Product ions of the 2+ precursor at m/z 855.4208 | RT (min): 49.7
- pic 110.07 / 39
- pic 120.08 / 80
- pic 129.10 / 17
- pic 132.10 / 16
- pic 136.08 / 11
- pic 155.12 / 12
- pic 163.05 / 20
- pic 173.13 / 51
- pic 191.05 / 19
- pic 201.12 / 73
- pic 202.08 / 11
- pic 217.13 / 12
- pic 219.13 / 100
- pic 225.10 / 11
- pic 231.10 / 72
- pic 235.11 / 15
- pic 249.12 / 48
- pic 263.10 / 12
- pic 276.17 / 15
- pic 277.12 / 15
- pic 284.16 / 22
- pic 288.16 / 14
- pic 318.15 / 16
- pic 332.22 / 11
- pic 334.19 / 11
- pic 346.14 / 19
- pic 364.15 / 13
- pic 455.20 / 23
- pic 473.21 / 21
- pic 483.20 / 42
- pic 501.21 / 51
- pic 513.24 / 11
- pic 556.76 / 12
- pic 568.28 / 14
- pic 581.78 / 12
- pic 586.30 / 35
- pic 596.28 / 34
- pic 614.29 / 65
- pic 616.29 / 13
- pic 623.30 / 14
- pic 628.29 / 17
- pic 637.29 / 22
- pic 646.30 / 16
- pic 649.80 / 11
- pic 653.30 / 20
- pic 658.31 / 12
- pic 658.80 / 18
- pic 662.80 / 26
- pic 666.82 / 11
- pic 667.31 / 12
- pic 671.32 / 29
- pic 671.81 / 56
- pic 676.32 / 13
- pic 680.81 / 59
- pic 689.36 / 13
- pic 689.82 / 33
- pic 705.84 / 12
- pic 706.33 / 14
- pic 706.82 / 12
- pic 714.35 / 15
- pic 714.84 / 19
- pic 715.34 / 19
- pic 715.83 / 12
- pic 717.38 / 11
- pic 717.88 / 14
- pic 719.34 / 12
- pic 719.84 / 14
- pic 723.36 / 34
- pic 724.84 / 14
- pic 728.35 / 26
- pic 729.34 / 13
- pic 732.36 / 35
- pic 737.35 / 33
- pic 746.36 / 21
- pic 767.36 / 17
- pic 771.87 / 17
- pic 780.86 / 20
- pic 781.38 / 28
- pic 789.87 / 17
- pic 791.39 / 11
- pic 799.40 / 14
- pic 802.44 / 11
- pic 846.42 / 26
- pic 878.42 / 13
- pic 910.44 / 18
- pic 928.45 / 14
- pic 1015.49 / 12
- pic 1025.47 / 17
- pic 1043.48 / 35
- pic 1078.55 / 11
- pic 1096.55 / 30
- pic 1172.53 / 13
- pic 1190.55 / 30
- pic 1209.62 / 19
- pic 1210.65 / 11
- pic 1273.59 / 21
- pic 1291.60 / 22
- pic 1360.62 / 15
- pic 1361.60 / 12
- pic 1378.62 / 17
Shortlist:
* EFSHLGKEDFTSLSL (0.99)
Mods: none; Precursor mass error: -2.2 ppm; Explained intensity: 57%; Bond coverage: 13 of 14; Protein: Vitamin D-binding protein (GC, P02774); Location: 31-45
Matched peaks: 132.10 -> y1 | 219.13 -> y2 | 332.22 -> y3 | 1096.55 -> y10 | 1209.62 -> y11 | 277.12 -> b2 | 364.15 -> b3 | 501.21 -> b4 | 614.29 -> b5 | 671.32 -> b6 | 799.40 -> b7 | 928.45 -> b8 | 1043.48 -> b9 | 1190.55 -> b10 | 1291.60 -> b11 | 646.30 -> b11(2+) | 1378.62 -> b12 | 689.82 -> b12(2+) | 746.36 -> b13(2+) | 789.87 -> b14(2+) | 201.12 -> y2-18 | 346.14 -> b3-18 | 483.20 -> b4-18 | 596.28 -> b5-18 | 653.30 -> b6-18 | 910.44 -> b8-18 | 1025.47 -> b9-18 | 513.24 -> b9-18(2+) | 1172.53 -> b10-18 | 1273.59 -> b11-18 | 637.29 -> b11-18(2+) | 1360.62 -> b12-18 | 1361.60 -> b12-17 | 680.81 -> b12-18(2+) | 737.35 -> b13-18(2+) | 780.86 -> b14-18(2+) | 249.12 -> a2 | 473.21 -> a4 | 586.30 -> a5 | 846.42 -> prec-18(2+) | 225.10 -> int. SH | 235.11 -> int. FS | 263.10 -> int. DF | 288.16 -> int. SLS | 110.07 -> imm(H) | 120.08 -> imm(F)

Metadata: Species sampled: Homo sapiens. Ions fragmented via HCD.